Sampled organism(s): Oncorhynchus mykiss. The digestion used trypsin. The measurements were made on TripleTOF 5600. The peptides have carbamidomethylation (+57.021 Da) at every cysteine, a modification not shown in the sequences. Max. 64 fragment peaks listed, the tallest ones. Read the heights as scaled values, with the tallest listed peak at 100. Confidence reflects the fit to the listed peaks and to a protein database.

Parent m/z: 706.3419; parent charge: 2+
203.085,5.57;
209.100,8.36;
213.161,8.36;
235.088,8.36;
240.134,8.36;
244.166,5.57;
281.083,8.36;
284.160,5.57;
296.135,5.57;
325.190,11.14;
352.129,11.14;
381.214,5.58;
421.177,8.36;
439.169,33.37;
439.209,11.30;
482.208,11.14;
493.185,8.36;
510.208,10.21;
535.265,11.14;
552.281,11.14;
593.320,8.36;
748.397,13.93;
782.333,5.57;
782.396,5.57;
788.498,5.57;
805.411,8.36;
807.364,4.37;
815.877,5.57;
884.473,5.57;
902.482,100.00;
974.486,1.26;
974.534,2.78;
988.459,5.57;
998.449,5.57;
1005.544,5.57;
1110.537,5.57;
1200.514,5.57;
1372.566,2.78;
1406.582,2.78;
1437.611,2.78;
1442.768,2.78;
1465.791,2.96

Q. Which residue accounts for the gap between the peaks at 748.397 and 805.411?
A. Taking the difference yields 57.014, in agreement with glycine (G), residue mass 57.021.

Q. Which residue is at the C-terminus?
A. Lysine, written K.

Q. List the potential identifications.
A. WDHAPGPVQNYK
Assignment confidence: 99%

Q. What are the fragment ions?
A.
439.169 b3
510.208 b4
552.281 y4
748.397 y6
805.411 y7
902.482 y8
988.459 b9

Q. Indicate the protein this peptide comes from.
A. Collagen alpha-1(XII) chain (A0A8C7QTA8), residues 1746 to 1757 (other genes whose proteins hold it: 13).

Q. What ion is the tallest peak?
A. m/z 902.482 is labelled y8, which refers to the last 8 residues (PGPVQNYK), charge 1+.

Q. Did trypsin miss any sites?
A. None present.

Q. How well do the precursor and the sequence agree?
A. From the calculated m/z, 706.3413, an error of +0.8 ppm follows.